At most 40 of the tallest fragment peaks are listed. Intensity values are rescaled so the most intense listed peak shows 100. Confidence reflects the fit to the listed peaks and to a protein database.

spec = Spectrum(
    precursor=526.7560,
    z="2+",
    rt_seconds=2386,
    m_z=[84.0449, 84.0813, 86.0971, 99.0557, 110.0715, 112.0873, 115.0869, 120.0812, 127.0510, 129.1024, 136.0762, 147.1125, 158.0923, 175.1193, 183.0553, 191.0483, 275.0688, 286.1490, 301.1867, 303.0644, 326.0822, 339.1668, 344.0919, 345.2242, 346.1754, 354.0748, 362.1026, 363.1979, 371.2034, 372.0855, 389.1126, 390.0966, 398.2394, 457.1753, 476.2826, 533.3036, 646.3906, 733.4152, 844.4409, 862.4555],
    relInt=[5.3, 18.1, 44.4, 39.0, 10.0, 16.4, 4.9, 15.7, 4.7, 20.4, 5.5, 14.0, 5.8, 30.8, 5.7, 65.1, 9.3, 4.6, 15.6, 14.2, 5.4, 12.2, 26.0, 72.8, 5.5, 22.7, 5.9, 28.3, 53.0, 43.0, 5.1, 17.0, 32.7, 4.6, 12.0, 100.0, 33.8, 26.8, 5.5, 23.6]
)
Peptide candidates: {"(+43.01)-M(+15.99)ESLGITSR": "99%"}
Mods: carbamylation on the N-terminus and oxidation on M1
Molecular formula: C41H73N13O17S
Calculated monoisotopic mass: 1051.4968 Da
Mass error: +0.6 ppm
Explained intensity: 46%
Cleavages seen: 7 of 8
Measured neutral mass: 1051.497 Da
Peak labels:
imm(E-H2O) 84.0449
imm(L/I) 86.0971
imm(R-NH3) 112.0873
y1-NH3 158.0923
y1 175.1193
b1 191.0483
y3-NH3 346.1754
y3 363.1979
b3-H2O 389.1126
y4 476.2826
y5 533.3036
y6 646.3906
y7 733.4152
y8-H2O 844.4409
y8 862.4555

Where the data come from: This one is from Homo sapiens. Sample conditions: material: lung tissue; clinical group: lung squamous cell carcinoma tumor; method: label-free LC-MS/MS, Q Exactive, basic reversed-phase fractionation; fraction: bRPLC fraction 02. Digestion enzyme: trypsin. Tandem mass spectra were obtained by HCD.